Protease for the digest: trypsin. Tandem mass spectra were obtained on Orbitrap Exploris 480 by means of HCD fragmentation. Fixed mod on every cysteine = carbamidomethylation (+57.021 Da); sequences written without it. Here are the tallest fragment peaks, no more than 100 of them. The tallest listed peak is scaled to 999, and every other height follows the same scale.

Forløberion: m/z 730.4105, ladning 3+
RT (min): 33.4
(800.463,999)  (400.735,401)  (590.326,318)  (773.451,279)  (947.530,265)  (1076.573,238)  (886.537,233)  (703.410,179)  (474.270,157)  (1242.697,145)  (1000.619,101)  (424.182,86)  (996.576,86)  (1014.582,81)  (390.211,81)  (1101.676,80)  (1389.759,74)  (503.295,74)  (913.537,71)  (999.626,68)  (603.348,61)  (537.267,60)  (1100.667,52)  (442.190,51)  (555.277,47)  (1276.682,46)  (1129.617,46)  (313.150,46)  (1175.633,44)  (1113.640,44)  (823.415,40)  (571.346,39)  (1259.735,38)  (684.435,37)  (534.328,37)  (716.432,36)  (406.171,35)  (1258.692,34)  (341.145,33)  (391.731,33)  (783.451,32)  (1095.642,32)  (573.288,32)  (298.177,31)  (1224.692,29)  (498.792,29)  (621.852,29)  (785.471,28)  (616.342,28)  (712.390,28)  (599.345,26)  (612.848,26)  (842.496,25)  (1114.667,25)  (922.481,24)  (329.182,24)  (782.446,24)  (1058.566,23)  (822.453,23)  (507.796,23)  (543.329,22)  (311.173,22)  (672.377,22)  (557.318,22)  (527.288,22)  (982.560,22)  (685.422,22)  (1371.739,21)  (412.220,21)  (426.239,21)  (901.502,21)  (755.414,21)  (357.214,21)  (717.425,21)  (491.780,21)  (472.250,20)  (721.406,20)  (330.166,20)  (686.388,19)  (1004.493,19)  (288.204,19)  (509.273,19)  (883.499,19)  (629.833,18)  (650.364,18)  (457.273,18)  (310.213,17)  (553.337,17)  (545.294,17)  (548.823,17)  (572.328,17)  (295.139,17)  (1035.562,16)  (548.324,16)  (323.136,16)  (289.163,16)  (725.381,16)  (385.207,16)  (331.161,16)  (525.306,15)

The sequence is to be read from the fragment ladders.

Neutral mass 2188.210 Da (precursor m/z 730.4105, 3+).

The y series is read from the C-terminus and starts from water plus a proton (19.018):
y2 289.163: +270.145 = perhaps N + R (order unknown)
y3 390.211: +101.048 = T
y4 503.295: +113.084 = L/I
y5 590.326: +87.031 = S
y6 703.410: +113.084 = L/I
y7 800.463: +97.053 = P
y8 947.530: +147.067 = F
y9 1076.573: +129.043 = E
y10 1175.633: +99.060 = V
y11 1276.682: +101.049 = T
Whole peptide (MH+) minus the last y ion: 912.53 = unidentified residues

We read the b series from the N-terminus, starting from a proton (1.007):
b 357.214: +356.207 = unidentified residues
b 571.346: +214.132 = perhaps L/I + T (order unknown)
b 684.435: +113.089 = L/I
b 785.471: +101.036 = T
b 842.496: +57.025 = G
b 913.537: +71.041 = A
b 1014.582: +101.045 = T
b 1113.640: +99.058 = V
b 1242.697: +129.057 = E
b 1389.759: +147.062 = F

Combined: [356.207][214.132]LTGATVEFPLSLT[270.145]. These steps give only the mass of each gap. L is written for L/I.

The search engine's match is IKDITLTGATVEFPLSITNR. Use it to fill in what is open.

Gap 356.207 -> IKD (356.206)
Gap 214.132 -> IT (214.132)
Gap 270.145 -> NR (270.144)
Calculated mass 2188.210 Da; observed 2188.210 Da.

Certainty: secure
Annotation: y(2) = 289.163, internal-PLS = 298.177, internal-ITN-H2O = 311.173, internal-ITN = 329.182, internal-DIT = 330.166, internal-TGAT = 331.161, b(3) = 357.214, y(3) = 390.211, y(7)-H2O(2+) = 391.731, y(7)(2+) = 400.735, b(9)(2+) = 457.273, y(8)(2+) = 474.270, b(10)-H2O(2+) = 498.792, y(4) = 503.295, b(10)(2+) = 507.796, b(11)-H2O(2+) = 548.324, b(11)-NH3(2+) = 548.823, b(5)-H2O = 553.337, b(5) = 571.346, y(5) = 590.326, b(12)-H2O(2+) = 612.848, b(12)(2+) = 621.852, b(6) = 684.435, y(6)-NH3 = 686.388, y(6) = 703.410, y(7)-H2O = 782.446, b(7) = 785.471, y(7) = 800.463, b(8) = 842.496, b(9) = 913.537, y(8) = 947.530, b(10)-H2O = 996.576, b(10) = 1014.582, y(9)-H2O = 1058.566, y(9) = 1076.573, b(11)-H2O = 1095.642, b(11) = 1113.640, y(10) = 1175.633, b(12)-H2O = 1224.692, b(12) = 1242.697, y(11)-H2O = 1258.692, y(11) = 1276.682, b(13)-H2O = 1371.739, b(13) = 1389.759
Apparently also in the isolation window: EAGTTILGLSEVIR (2+, m/z 729.91): y(2) = 288.204, b(6) = 573.288, y(5) = 603.348, y(6) = 716.432, y(7) = 773.451, y(8) = 886.537, y(9) = 999.626, y(10) = 1100.667